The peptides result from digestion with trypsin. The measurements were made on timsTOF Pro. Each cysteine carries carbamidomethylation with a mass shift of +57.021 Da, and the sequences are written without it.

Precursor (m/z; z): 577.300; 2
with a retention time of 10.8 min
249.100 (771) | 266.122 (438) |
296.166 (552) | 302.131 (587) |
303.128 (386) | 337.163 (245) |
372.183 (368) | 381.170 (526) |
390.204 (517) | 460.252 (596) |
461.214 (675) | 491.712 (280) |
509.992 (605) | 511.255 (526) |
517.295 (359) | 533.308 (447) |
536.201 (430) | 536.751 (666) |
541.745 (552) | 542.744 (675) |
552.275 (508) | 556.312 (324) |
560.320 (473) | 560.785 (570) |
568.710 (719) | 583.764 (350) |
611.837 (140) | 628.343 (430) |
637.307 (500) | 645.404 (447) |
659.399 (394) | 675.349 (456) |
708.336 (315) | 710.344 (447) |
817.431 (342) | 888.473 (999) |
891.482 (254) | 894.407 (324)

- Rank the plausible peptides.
  HQAGDKAALDK (firm)

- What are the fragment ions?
  - y9, 888.47
- b2-NH3, 249.10
- b6, 637.31
- y6, 645.40
- b2, 266.12
- int AGDK, 372.18
- y5, 517.30
- y8, 817.43
- b7, 708.34
- b3, 337.16

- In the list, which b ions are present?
  b2, b3, b6 and b7.